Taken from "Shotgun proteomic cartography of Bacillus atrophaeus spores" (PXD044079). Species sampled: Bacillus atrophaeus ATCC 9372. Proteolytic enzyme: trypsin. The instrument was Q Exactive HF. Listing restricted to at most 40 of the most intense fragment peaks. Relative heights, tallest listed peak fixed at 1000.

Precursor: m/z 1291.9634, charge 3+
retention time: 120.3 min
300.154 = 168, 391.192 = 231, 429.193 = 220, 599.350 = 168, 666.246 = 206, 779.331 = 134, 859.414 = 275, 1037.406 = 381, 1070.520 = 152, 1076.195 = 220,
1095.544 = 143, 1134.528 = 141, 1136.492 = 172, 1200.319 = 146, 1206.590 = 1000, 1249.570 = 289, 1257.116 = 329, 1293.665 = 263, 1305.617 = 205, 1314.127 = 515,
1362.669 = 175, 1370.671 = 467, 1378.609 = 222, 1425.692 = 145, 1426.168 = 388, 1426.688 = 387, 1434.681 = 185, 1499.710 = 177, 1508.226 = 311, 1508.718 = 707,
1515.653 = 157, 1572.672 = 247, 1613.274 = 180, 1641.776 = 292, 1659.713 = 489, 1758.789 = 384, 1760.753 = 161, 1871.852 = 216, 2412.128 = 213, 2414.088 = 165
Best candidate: LADEYGPIFQLNTPAGTTIIVSGHELVEEIC[Carbamidomethyl]DESR
Estimated confidence: 0.99
Other candidates: none in contention
Chemical formula: C169H265N43O59S
Precursor error: -2.4 ppm
Explained intensity: 84%
Source protein: Bifunctional cytochrome P450/NADPH--P450 reductase (BATR1942_01195, A0ABN3Z921)
Position in protein: 34-68
Neutral mass: 3872.868 Da
Stretches of unproven order: L1-D3, P7-I8, P14-I19, C31-D32, E33-R35
Ion assignments: [(1206.590, "y22++"), (1508.718, "y27++ 13C"), (1314.127, "y24++"), (1659.713, "y14"), (1370.671, "y25++"), (1426.168, "y26-NH3++"), (1758.789, "y15"), (1037.406, "y8"), (1257.116, "y23++"), (1508.226, "y27++"), (1641.776, "y30++"), (1249.570, "y10"), (859.414, "b8"), (1572.672, "y13"), (391.192, "y3"), (1378.609, "y11"), (429.193, "b4"), (1871.852, "y16"), (2412.128, "y22"), (666.246, "y5"), (1305.617, "y24-NH3++"), (1434.681, "y26++"), (1613.274, "y29++"), (1499.710, "y27-NH3++"), (1136.492, "y9"), (300.154, "b3"), (599.350, "PIFQL internal"), (1515.653, "y12"), (1425.692, "y26-H2O++"), (1134.528, "b10"), (779.331, "y6")]